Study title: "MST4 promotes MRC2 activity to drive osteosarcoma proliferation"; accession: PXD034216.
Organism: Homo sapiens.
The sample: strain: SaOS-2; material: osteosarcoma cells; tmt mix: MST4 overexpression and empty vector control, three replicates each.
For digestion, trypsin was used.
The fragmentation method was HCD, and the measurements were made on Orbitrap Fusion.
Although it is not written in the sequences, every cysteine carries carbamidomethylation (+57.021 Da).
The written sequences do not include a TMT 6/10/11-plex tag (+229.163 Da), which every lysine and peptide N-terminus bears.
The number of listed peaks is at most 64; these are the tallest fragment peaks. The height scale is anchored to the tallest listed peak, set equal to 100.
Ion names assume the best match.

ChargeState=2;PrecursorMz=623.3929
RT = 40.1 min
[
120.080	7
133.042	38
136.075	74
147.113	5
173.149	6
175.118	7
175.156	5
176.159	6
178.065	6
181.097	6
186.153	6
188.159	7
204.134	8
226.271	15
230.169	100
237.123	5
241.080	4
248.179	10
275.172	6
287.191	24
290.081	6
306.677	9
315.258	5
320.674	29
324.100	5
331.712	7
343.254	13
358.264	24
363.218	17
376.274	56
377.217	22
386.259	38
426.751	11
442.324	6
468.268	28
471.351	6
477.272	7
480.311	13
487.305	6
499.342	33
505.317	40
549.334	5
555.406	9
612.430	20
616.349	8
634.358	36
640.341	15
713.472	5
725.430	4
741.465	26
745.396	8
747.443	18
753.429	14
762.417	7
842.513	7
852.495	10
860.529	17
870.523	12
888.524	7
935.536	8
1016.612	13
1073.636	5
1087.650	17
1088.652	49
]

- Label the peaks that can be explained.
  y1 = 376.274 | y2 = 505.317 | y3 = 634.358 | y4 = 747.443 | y5 = 860.529 | b1 = 287.191 | b2 = 386.259 | b3 = 499.342 | b4 = 612.430 | b5 = 741.465 | y2-H2O = 487.305 | y3-H2O = 616.349 | y5-H2O = 842.513 | b6-H2O = 852.495 | a2 = 358.264 | a3 = 471.351 | a5 = 713.472 | intact tag = 230.169

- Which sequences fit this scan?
  #1 GVLLEEK: 0.99

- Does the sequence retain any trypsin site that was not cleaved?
  Missed cleavages: none.

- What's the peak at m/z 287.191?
  You are looking at b1 at m/z 287.191, which corresponds to the first residue (G), charge 1+.

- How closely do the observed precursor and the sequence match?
  The calculated m/z comes out at 623.3946, for an error of -2.7 ppm.